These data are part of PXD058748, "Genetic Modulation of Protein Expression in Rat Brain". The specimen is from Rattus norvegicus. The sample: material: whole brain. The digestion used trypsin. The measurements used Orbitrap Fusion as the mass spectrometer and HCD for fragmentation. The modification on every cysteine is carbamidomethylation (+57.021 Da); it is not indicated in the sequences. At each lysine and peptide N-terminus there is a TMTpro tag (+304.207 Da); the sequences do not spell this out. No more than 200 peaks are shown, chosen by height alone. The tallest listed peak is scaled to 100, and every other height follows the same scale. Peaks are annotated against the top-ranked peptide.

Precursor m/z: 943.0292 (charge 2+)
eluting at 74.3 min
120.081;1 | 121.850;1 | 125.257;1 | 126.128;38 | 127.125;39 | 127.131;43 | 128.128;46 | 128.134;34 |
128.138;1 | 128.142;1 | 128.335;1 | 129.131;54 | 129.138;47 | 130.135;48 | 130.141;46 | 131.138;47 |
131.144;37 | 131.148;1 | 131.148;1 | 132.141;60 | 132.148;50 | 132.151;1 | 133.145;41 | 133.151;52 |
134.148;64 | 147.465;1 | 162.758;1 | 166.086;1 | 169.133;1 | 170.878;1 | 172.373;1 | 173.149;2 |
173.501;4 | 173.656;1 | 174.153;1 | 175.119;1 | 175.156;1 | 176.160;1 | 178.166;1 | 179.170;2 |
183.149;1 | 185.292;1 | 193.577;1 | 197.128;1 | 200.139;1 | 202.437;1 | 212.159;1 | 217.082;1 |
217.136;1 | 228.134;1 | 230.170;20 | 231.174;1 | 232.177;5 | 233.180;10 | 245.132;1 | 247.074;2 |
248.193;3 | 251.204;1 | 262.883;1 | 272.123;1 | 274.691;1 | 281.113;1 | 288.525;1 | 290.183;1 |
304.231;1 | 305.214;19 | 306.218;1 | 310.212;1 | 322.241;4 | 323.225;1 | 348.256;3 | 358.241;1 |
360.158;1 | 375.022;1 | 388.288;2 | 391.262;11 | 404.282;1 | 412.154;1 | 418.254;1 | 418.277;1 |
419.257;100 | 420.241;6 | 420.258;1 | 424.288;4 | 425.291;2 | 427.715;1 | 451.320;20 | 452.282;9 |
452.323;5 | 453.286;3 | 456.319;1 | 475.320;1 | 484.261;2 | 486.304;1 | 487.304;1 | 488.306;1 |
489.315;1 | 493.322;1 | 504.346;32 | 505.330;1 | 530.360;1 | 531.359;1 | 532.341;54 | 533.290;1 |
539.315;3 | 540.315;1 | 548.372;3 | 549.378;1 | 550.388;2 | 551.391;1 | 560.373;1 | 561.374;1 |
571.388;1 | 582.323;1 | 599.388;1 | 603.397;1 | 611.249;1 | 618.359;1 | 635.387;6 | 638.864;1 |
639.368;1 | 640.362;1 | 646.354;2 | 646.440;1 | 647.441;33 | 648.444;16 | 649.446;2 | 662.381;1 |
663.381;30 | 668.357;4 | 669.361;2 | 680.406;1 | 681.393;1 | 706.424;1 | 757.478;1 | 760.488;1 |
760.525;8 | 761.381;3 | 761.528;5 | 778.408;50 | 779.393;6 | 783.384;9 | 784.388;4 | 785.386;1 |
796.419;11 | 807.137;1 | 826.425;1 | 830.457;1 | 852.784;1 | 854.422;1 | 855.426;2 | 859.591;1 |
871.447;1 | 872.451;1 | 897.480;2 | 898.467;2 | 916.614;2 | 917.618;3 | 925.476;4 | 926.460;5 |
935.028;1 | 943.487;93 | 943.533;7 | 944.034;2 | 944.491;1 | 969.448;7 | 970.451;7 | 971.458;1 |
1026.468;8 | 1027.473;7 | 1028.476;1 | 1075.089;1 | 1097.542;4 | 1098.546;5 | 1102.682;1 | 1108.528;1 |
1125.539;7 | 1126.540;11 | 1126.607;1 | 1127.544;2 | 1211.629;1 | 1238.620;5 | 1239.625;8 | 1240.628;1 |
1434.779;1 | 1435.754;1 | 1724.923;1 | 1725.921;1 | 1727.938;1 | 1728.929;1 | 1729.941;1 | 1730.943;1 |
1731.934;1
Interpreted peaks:
mz,ion
451.32,y_1
550.39,y_2
647.44,y_3
760.53,y_4
859.59,y_5
916.61,y_6
1102.68,y_8
452.28,b_1
539.32,b_2
668.36,b_3
783.38,b_4
854.42,b_5
969.45,b_6
1026.47,b_7
1125.54,b_8
1238.62,b_9
424.29,a_1
640.36,a_3
826.43,a_5
1097.54,a_8
272.12,internal-DGV
310.21,internal-VLP
120.08,imm. F
305.21,intact tag
126.13,reporter ion
127.13,reporter ion
127.13,reporter ion
128.13,reporter ion
128.13,reporter ion
128.14,reporter ion
128.14,reporter ion
129.13,reporter ion
129.14,reporter ion
130.14,reporter ion
130.14,reporter ion
131.14,reporter ion
131.14,reporter ion
131.15,reporter ion
131.15,reporter ion
132.14,reporter ion
132.15,reporter ion
132.15,reporter ion
133.15,reporter ion
133.15,reporter ion
134.15,reporter ion
306.22,intact tag M+1
425.29,a_1 M+1
452.32,y_1 M+1
453.29,b_1 M+1
540.32,b_2 M+1
551.39,y_2 M+1
648.44,y_3 M+1
649.45,y_3 M+2
669.36,b_3 M+1
761.53,y_4 M+1
784.39,b_4 M+1
785.39,b_4 M+2
970.45,b_6 M+1
971.46,b_6 M+2
1027.47,b_7 M+1
1028.48,b_7 M+2
Possible identities:
1. FSEDADGVLPVK, probability 99%
Modifications: only the fixed ones
Calculated monoisotopic mass: 1884.0490 Da
Mass error: -2.7 ppm
Backbone bonds with an ion: 11 of 11
Observed mass: 1884.044 Da